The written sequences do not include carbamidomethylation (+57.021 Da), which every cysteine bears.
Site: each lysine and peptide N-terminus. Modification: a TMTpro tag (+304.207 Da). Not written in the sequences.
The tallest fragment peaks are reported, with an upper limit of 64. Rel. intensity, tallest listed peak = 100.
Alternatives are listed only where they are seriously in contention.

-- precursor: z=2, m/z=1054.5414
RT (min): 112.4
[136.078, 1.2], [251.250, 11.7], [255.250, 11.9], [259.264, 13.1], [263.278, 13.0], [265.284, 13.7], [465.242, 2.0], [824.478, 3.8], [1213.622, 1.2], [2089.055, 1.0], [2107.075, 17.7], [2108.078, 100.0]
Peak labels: y4 at 824.478, b1 +C at 465.242, p at 2108.078, imm(Y) at 136.078
Match: CPLSGACYAPEFK
Confidence: about even

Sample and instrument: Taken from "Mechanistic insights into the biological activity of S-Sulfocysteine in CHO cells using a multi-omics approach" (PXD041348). Sample: Cricetulus griseus. The sample: run type: fraction series; strain: CHO-K1 GS; material: cells; extract: tryptic peptides, high pH reversed-phase fraction; fraction: fraction 3. Digest: trypsin. MS instrument: timsTOF Pro.